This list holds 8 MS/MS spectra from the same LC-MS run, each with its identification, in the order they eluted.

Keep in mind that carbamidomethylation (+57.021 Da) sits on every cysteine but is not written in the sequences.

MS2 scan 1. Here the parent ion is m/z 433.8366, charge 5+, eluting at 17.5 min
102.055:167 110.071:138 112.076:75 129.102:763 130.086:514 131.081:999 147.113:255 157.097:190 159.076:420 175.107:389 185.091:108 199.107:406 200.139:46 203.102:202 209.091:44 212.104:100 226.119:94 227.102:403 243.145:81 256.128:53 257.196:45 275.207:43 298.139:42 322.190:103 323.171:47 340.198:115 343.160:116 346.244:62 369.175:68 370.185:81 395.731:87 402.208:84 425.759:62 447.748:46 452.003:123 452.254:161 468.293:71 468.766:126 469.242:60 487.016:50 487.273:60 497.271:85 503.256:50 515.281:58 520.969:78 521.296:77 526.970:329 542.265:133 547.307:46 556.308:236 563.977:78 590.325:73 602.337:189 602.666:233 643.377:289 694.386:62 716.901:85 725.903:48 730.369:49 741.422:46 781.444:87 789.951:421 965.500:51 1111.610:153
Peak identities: 102.06 is E immonium | 129.10 is y1-18 | 130.09 is y1-17 | 131.08 is a2 | 147.11 is y1 | 159.08 is b2 | 175.11 is int(TT-28) | 185.09 is int(TT-18) | 199.11 is int(TP) | 200.14 is int(AK) | 203.10 is int(TT) | 209.09 is int(PE-18) | 212.10 is int(PN) | 227.10 is int(PE) | 243.15 is int(NK) | 257.20 is y2-18 | 275.21 is y2 | 298.14 is int(PAE) | 322.19 is y6^2+ | 340.20 is int(PNK) | 343.16 is b4-18 | 346.24 is y3 | 369.18 is int(PAEA) | 468.29 is int(PNKK) | 469.24 is int(EPNK) | 497.27 is int(PAEAK) | 526.97 is y14^3+ | 547.31 is y10-18^2+ | 556.31 is y10^2+ | 602.34 is y16^3+ | 602.67 is y16^3+ iso1 | 643.38 is y6 | 694.39 is int(PEPNKK) | 741.42 is y13^2+ | 781.44 is y14-17^2+ | 789.95 is y14^2+ | 1111.61 is y10
Proposed sequence: SATTPEPNKKPENKPAEAKK, 90%

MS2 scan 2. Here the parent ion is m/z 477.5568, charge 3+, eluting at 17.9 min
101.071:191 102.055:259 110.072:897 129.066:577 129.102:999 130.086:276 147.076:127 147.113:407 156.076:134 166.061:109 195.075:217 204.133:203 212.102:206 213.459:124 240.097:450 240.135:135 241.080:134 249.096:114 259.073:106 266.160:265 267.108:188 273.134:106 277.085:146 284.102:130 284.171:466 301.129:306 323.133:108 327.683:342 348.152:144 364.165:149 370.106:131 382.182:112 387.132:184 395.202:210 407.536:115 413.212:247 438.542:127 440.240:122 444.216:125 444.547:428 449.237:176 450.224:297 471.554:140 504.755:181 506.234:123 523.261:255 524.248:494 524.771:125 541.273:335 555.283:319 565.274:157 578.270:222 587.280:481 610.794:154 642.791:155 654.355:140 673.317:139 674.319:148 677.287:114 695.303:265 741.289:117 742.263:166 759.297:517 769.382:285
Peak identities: 101.07 is Q immonium | 102.06 is a1 | 110.07 is H immonium | 129.10 is y1-18 | 130.09 is y1-17 | 147.11 is y1 | 240.10 is b2-18 | 241.08 is b2-17 | 249.10 is int(EH-18) | 259.07 is int(M(+15.99)E-18) | 266.16 is y2-18 | 267.11 is int(EH) | 277.09 is int(M(+15.99)E) | 284.17 is y2 | 323.13 is b5-17^2+ | 327.68 is y5^2+ | 387.13 is b3-18 | 395.20 is y3-18 | 413.21 is y3 | 440.24 is y7-18^2+ | 449.24 is y7^2+ | 471.55 is p-18^3+ | 504.76 is y8-18^2+ | 523.26 is y4-18 | 524.25 is y4-17 | 541.27 is y4 | 555.28 is y9-64^2+ | 578.27 is y9-18^2+ | 587.28 is y9^2+ | 654.36 is y5 | 759.30 is b6-18 | 769.38 is y6
Proposed sequence: EQM(+15.99)EKDIQEHK, 99%

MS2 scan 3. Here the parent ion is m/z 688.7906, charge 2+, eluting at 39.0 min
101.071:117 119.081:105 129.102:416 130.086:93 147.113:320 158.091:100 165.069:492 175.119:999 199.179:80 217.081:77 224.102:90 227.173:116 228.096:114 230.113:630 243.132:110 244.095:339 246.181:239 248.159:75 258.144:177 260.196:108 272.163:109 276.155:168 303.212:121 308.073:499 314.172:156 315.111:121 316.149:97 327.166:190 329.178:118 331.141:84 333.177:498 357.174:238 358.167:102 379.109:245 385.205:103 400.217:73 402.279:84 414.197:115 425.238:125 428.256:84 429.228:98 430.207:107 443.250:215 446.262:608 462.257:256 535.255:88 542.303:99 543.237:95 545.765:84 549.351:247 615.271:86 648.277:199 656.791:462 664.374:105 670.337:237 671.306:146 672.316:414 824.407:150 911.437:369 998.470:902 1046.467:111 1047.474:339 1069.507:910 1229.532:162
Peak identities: 158.09 is y1-17 | 175.12 is y1 | 303.21 is y2 | 308.07 is b2 | 315.11 is b3-64 | 379.11 is b3 | 402.28 is y3 | 535.26 is y9^2+ | 549.35 is y4 | 615.27 is y10^2+ | 656.79 is p-64^2+ | 664.37 is y5 | 824.41 is y6 | 911.44 is y7 | 998.47 is y8 | 1069.51 is y9 | 1229.53 is y10
Proposed sequence: M(+15.99)CASSCDFVKR, 99%

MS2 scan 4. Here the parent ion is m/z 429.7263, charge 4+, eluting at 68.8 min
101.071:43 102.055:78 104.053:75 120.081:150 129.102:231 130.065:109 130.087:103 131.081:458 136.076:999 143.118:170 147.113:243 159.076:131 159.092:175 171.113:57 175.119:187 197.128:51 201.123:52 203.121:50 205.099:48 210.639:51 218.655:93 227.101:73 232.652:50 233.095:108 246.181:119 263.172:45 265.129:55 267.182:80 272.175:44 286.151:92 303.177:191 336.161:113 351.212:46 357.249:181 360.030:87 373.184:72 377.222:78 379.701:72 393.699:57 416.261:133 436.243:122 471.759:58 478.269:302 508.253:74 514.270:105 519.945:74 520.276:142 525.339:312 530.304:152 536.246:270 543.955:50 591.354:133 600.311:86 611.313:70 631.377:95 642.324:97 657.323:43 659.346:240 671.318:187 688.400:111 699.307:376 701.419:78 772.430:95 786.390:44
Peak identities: 101.07 is Q immonium | 102.06 is E immonium | 131.08 is a2 | 159.08 is b2 | 159.09 is W immonium | 175.12 is y1 | 286.15 is y2-17 | 303.18 is y2 | 416.26 is y3 | 519.95 is y12^3+ | 530.30 is y4 | 642.32 is y5-17 | 659.35 is y5 | 772.43 is y6
Proposed sequence: SAAERDKWIENLQR, 99%
Further peaks fit a co-eluting peptide: SREYYITMVK, charge 3, m/z 430.56; its peaks: 147.11 is y1 | 246.18 is y2 | 373.18 is b3 | 377.22 is y3 | 478.27 is y4 | 536.25 is b4 | 591.35 is y5 | 699.31 is b5

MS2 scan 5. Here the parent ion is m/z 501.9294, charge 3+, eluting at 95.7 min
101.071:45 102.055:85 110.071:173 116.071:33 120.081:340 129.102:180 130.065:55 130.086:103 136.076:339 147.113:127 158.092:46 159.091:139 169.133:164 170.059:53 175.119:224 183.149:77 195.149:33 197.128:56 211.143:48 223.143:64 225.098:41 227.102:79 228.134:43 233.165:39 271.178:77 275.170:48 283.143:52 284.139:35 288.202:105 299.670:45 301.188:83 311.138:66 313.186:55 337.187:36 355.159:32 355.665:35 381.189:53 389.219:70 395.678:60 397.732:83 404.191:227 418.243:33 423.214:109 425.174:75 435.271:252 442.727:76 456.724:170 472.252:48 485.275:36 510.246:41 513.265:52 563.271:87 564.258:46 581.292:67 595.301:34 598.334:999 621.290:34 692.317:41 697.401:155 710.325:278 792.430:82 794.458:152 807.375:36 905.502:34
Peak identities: 102.06 is E immonium | 110.07 is H immonium | 120.08 is F immonium | 136.08 is Y immonium | 158.09 is y1-17 | 159.09 is W immonium | 169.13 is int(PV-28) | 175.12 is y1 | 197.13 is int(PV) | 225.10 is int(HS) | 227.10 is int(EP) | 271.18 is y2-17 | 283.14 is int(YF-28) | 288.20 is y2 | 299.67 is y4^2+ | 311.14 is int(YF) | 355.67 is b6^2+ | 389.22 is y6-17^2+ | 397.73 is y6^2+ | 404.19 is b7^2+ | 418.24 is y3-17 | 423.21 is b3 | 425.17 is int(HSAE) | 435.27 is y3 | 510.25 is b4 | 563.27 is b5-18 | 598.33 is y4 | 692.32 is b6-18 | 697.40 is y5 | 710.33 is b6 | 794.46 is y6 | 807.38 is b7
Proposed sequence: WVHSAEPVYFLR, 99%

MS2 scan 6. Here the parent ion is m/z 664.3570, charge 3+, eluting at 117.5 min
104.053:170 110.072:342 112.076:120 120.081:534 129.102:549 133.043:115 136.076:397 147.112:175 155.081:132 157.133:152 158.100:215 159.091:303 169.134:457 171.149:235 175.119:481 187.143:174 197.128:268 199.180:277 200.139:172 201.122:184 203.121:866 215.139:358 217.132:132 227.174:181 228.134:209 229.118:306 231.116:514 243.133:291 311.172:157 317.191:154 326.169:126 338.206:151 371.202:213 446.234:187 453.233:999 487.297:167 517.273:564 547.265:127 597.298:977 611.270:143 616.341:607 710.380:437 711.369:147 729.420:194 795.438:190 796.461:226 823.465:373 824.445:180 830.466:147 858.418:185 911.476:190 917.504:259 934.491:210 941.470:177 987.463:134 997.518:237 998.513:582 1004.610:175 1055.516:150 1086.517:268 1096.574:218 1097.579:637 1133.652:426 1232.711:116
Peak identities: 110.07 is H immonium | 120.08 is F immonium | 129.10 is y1-18 | 147.11 is y1 | 200.14 is a3 | 228.13 is b3 | 311.17 is int(PVN) | 326.17 is int(EPV) | 371.20 is y3 | 597.30 is y5 | 710.38 is y6 | 823.47 is y7 | 941.47 is b10 | 1055.52 is b11
Proposed sequence: GGIGPFSEPVNIIIPEHSK, 90%

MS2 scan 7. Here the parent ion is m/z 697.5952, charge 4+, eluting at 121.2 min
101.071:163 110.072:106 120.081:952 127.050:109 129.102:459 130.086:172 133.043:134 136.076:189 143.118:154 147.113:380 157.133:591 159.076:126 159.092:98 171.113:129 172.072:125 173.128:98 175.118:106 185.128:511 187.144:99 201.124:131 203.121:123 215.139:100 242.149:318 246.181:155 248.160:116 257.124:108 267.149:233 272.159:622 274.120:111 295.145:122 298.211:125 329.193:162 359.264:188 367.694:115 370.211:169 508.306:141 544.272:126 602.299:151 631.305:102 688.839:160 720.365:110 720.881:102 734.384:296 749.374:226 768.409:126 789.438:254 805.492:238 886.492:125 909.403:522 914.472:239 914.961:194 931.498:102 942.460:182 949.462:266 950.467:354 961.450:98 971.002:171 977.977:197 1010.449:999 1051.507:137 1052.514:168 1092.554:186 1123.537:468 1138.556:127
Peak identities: 110.07 is H immonium | 120.08 is F immonium | 129.10 is y1-18 | 130.09 is y1-17 | 147.11 is y1 | 172.07 is b2 | 242.15 is int(IAG) | 248.16 is y2 | 272.16 is int(SIA) | 508.31 is y4 | 942.46 is y18^2+ | 977.98 is y19^2+ | 1092.55 is y10
Proposed sequence: GNSGLGFSIAGGTDNPHIGDDPSIFITK, 90%
Further peaks fit a co-eluting peptide: AILQQLGLNSTCDDSILVK, charge 3, m/z 696.71; its peaks: 185.13 is b2 | 246.18 is y2 | 298.21 is b3 | 359.26 is y3 | 789.44 is y7 | 949.46 is y8

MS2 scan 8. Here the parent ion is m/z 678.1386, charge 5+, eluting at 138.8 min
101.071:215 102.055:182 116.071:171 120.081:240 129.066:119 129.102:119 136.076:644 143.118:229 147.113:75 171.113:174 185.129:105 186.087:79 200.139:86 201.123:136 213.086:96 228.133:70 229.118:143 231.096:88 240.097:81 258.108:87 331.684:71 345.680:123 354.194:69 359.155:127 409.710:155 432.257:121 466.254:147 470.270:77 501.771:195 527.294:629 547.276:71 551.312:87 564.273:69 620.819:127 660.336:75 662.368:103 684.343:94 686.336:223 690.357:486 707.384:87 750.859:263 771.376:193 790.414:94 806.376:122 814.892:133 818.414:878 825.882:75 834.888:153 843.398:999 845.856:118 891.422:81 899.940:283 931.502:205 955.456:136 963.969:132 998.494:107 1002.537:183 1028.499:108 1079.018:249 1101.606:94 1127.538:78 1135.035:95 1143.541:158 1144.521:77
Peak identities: 101.07 is Q immonium | 102.06 is E immonium | 129.07 is int(AG) | 129.10 is y1-18 | 136.08 is Y immonium | 143.12 is int(AV-28) | 147.11 is y1 | 171.11 is int(AV) | 185.13 is int(IA) | 186.09 is int(GQ) | 200.14 is int(NL-28) | 201.12 is int(LS) | 213.09 is int(ET-18) | 228.13 is int(NL) | 229.12 is int(VE) | 231.10 is int(ET) | 240.10 is int(EQ-18) | 258.11 is int(EQ) | 345.68 is b6^2+ | 359.16 is int(TEQ) | 409.71 is b7^2+ | 432.26 is y3 | 466.25 is b8^2+ | 470.27 is b4 | 501.77 is b9^2+ | 527.29 is b5 | 547.28 is y4 | 551.31 is b10^2+ | 564.27 is y9^2+ | 620.82 is y10^2+ | 684.34 is y5 | 686.34 is y11^2+ | 690.36 is b6 | 750.86 is y12^2+ | 771.38 is y6 | 806.38 is y13-17^2+ | 814.89 is y13^2+ | 818.41 is b7 | 834.89 is y14-17^2+ | 843.40 is y14^2+ | 891.42 is y15-17^2+ | 899.94 is y15^2+ | 931.50 is b8 | 955.46 is y16-17^2+ | 963.97 is y16^2+ | 998.49 is y8 | 1002.54 is b9 | 1028.50 is y17^2+ | 1079.02 is y18^2+ | 1101.61 is b10 | 1127.54 is y9 | 1135.04 is y19-17^2+ | 1143.54 is y19^2+
Proposed sequence: RLEAGYQIAVETEQIGQEMLENLSHDREK, 99%

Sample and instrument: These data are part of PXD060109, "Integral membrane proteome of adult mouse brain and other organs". Sample origin: Mus musculus. The sample: genotype: wild type; material: forebrain; extract: integral membrane fraction (carbonate-extracted); time: adult. The sample was digested using trypsin.